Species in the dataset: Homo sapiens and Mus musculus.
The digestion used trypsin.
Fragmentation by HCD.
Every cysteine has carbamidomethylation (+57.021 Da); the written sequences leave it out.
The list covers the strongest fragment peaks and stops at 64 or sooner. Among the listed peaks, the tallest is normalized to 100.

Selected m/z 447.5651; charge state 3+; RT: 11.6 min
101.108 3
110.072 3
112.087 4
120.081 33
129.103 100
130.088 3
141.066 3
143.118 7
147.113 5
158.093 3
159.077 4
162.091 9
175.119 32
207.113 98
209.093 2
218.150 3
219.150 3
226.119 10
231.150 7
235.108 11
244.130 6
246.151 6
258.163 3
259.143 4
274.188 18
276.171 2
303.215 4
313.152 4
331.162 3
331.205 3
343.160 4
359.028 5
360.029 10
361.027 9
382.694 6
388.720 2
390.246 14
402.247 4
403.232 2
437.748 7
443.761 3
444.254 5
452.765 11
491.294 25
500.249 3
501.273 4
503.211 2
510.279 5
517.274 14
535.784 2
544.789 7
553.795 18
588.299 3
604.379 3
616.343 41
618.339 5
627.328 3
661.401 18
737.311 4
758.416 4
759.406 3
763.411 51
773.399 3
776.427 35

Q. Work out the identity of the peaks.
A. 101.108 [imm. K]; 112.087 [imm. R-NH3]; 120.081 [imm. F]; 158.093 [y1-NH3]; 175.119 [y1]; 207.113 [a2]; 235.108 [b2]; 244.130 [internal DK]; 246.151 [y4++]; 303.215 [y2]; 313.152 [internal SDK-H2O]; 331.162 [internal SDK]; 331.205 [y6++]; 388.720 [y7++]; 390.246 [y3]; 443.761 [y8-H2O++]; 444.254 [y8-NH3++]; 452.765 [y8++]; 491.294 [y4]; 501.273 [y9-H2O++]; 510.279 [y9++]; 544.789 [y10-H2O++]; 553.795 [y10++]; 604.379 [y5]; 627.328 [y11++]; 661.401 [y6]; 737.311 [b7]; 758.416 [y7-H2O]; 759.406 [y7-NH3]; 776.427 [y7]

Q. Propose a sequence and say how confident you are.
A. SFSDKN(deam)GLTSKR
Match confidence: 99%
Runners-up: none close

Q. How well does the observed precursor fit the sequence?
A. Since the calculated m/z is 447.5650, the error works out to +0.2 ppm.

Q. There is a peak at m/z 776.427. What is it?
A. The ion y7 accounts for m/z 776.427: the last 7 residues (NGLTSKR), charge 1+.

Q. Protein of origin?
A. Galanin peptides (GAL, P22466, Homo sapiens), residues 53 to 64.